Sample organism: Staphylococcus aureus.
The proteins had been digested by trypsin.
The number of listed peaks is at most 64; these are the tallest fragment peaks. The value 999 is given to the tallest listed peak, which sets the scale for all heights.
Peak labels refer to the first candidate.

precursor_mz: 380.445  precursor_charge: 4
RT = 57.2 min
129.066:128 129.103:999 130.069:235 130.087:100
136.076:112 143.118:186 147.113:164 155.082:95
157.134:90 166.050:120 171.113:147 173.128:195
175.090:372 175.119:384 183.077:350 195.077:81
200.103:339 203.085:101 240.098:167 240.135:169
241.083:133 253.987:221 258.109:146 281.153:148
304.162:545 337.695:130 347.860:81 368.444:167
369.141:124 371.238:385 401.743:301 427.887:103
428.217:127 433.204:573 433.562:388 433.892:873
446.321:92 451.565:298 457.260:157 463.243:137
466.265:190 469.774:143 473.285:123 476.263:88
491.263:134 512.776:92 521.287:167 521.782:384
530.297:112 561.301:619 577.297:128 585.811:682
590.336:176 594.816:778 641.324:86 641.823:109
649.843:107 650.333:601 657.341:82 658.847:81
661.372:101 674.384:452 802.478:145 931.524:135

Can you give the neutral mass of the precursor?
With 1.00728 as the proton mass, (m/z − 1.00728) × 4 = 1517.751 Da.

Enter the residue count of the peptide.
12 residues long.

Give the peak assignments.
175.119 (y1 +R), 304.162 (y2 +E), 433.204 (y3 +E), 561.301 (y4 +K), 281.153 (y4^2+), 674.384 (y5 +L), 337.695 (y5^2+), 802.478 (y6 +K), 401.743 (y6^2+), 931.524 (y7 +E), 466.265 (y7^2+), 530.297 (y8^2+ +Q), 594.816 (y9^2+ +E), 658.847 (y10^2+ +Q), 463.243 (y11^3+ +A), 203.085 (b2 +MA), 457.260 (y7-18^2+), 521.287 (y8-18^2+), 521.782 (y8-17^2+), 585.811 (y9-18^2+), 649.843 (y10-18^2+), 650.333 (y10-17^2+), 175.090 (a2), 200.103 (internal-AQ), 240.098 (internal-QE-18), 258.109 (internal-QE)

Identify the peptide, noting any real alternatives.
MAQEQEKLKEER - very high, 99%

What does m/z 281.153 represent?
Peak m/z 281.153 -> y4^2+: the last 4 residues (KEER), charge 2+.

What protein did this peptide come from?
Nucleoid-associated protein SAV0479 (SAV0479, P67262), residues 21 to 32.

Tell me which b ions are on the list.
b2.

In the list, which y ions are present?
y1, y2, y3, y4, y5, y6, y7, y8, y9, y10 and y11.